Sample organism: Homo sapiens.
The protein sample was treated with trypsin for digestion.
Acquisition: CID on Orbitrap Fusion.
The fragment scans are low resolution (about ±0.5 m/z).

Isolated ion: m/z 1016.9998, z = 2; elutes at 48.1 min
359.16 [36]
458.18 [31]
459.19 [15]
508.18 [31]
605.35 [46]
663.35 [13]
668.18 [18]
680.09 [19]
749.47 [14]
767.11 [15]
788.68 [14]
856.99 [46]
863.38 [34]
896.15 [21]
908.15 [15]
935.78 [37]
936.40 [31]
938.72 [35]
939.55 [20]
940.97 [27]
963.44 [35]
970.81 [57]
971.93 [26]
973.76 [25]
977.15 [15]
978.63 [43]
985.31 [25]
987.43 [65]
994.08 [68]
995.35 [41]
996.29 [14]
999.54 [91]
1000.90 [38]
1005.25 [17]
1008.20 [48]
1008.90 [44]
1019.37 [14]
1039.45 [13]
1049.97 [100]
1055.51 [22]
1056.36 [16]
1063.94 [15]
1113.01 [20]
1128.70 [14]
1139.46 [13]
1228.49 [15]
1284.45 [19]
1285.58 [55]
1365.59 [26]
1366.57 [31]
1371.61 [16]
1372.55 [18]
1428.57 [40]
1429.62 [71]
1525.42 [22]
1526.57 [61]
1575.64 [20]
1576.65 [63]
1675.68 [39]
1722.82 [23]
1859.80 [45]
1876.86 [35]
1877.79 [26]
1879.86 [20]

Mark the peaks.
1008.20: p-H2O^2; 605.35: b3; 1008.90: p-NH3^2; 978.63: b8; 1428.57: y13; 359.16: b1; 458.18: b2; 508.18: y4; 1365.59: b11; 1055.51: y8; 1575.64: y14; 1284.45: y11; 668.18: y5; 1371.61: y12; 1056.36: y8 iso1; 767.11: y6; 749.47: b5

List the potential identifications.
(+229.16)-EVFGSGTAC(+57.02)QVC(+57.02)PVHR
Confidence in the match: 0.99
Other candidates: -

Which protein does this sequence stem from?
Branched-chain-amino-acid aminotransferase, mitochondrial (BCAT2, O15382), residues 334 to 349.

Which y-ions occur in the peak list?
y4, y5, y6, y8, y11, y12, y13 and y14.

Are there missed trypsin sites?
Zero missed sites.